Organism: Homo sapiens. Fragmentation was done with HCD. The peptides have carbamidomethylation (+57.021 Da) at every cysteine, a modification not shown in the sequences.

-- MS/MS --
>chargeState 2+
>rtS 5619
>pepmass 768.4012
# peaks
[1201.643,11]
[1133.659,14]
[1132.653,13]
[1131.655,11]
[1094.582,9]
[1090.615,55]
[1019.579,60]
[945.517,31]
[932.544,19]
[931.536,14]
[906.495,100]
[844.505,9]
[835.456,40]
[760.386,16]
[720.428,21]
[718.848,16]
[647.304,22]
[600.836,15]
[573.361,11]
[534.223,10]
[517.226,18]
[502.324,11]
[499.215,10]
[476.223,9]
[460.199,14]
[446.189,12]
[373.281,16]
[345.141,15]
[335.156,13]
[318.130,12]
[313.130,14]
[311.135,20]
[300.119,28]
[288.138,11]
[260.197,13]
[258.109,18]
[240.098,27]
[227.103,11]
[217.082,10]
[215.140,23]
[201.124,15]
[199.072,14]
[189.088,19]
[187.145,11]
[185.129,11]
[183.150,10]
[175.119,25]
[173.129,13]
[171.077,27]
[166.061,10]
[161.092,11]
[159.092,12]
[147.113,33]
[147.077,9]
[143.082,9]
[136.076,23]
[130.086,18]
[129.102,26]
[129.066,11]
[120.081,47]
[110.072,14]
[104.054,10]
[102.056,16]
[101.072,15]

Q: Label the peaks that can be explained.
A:
ion	m/z
y8	906.495
y9	1019.579
y10	1090.615
imm. F	120.081
y7	835.456
y1	147.113
b3-H2O	300.119
internal EQ-H2O	240.098
b2-H2O	171.077
y1-H2O	129.102
y6	720.428
b2	189.088
b5	517.226
y1-NH3	130.086
internal EQ	258.109
y3	373.281
imm. E	102.056
internal SEQ	345.141
y11-H2O^2	600.836
imm. Q	101.072
internal SE-H2O	199.072
y2	260.197
b4	446.189
b3	318.130
y4	502.324
y5	573.361
y11-NH3	1201.643
internal AL	185.129
a2	161.092
b5-H2O	499.215
internal SE	217.082

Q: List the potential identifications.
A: TSEQALADFAELIK
Est. probability: 0.99

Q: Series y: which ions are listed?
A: y1, y2, y3, y4, y5, y6, y7, y8, y9 and y10.

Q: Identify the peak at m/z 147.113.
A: The ion observed at m/z 147.113 is y1. It represents the last residue (K), charge 1+.

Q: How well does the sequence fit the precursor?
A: The error is 0.0 ppm relative to the theoretical m/z of 768.4012.

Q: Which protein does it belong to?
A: Lysosomal Pro-X carboxypeptidase (PRCP, P42785), residues 146 to 159.